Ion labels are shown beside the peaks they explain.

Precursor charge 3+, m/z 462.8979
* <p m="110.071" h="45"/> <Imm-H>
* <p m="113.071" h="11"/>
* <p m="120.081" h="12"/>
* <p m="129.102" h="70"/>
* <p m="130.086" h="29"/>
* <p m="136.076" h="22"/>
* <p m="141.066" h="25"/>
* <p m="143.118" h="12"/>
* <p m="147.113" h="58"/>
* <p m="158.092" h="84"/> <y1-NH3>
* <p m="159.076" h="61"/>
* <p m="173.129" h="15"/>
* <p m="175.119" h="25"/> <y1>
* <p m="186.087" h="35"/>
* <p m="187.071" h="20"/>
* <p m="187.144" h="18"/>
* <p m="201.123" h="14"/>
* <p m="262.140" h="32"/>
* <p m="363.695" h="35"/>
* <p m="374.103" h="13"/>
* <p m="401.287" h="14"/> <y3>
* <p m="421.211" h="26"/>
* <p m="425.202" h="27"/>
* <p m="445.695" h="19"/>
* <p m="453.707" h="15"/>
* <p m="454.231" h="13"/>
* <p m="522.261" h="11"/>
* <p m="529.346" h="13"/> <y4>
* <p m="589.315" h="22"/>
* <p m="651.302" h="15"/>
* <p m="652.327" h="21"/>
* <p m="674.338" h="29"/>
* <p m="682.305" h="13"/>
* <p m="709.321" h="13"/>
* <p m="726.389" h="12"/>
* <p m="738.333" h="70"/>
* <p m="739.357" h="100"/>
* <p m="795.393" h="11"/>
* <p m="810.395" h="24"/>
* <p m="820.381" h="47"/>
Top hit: HKTDC[Carbamidomethyl]DTQLIR
Estimated probability: 0.90
Lower-ranked matches: none
Modifications: carbamidomethylation on C5; Monoisotopic mass: 1385.6721 Da; Matched intensity: 16%; Bond coverage: 3 of 10; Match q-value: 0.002

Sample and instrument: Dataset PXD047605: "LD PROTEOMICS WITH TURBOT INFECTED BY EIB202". Sample origin: Scophthalmus maximus. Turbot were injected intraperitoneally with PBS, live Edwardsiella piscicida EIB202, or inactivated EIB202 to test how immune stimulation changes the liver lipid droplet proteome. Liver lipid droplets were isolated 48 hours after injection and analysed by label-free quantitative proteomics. Conditions of this sample: material: liver lipid droplets; time: 48 hours post-injection; treatment: PBS injection (control). The peptides come from proteins digested with trypsin. Spectra were acquired by HCD fragmentation; the instrument was Q Exactive HF.